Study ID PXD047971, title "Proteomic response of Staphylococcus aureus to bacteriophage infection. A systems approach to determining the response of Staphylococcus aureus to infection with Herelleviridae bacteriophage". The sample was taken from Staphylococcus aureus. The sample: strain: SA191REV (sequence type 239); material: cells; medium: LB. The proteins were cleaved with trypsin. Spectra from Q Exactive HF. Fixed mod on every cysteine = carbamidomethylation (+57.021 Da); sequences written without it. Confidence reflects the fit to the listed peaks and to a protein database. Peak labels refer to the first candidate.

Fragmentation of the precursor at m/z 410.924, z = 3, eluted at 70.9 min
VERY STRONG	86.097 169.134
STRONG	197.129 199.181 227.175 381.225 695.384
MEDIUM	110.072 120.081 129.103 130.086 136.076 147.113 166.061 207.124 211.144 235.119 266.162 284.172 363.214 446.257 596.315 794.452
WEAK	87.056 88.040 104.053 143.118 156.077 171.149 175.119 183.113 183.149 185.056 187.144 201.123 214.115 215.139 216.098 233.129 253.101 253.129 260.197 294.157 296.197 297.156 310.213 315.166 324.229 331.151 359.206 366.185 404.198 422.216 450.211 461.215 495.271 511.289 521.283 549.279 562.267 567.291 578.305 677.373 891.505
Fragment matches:
86.097: Imm-L/I
169.134: int. PV-CO
199.181: a2
197.129: int. PV
381.225: y3
695.384: y6
227.175: b2
235.119: int. PH
110.072: Imm-H
596.315: y5
284.172: y2
794.452: y7
147.113: y1
129.103: y1-H2O
130.086: y1-NH3
207.124: int. PH-CO
211.144: int. IP
266.162: y2-H2O
446.257: y8 2+
363.214: y3-H2O
183.149: int. IP-CO
296.197: int. PVV
677.373: y6-H2O
310.213: int. IPV
891.505: y8
324.229: int. LIP
216.098: int. TN
201.123: int. VT
87.056: Imm-N
495.271: y4
450.211: int. TNPH
578.305: y5-H2O
297.156: int. VTN-H2O
183.113: int. VT-H2O
511.289: int. PVVTN
315.166: int. VTN
Candidate: LLIPVVTNPHK
Confidence: 99%
Theoretical neutral mass: 1229.7496 Da
Cleavages seen: 9 of 10
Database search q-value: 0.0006
Protein match: DNA translocase FtsK (ftsK, P64164)
Residues: 517-527
Observed mass: 1229.750 Da
Order not shown by the fragments: none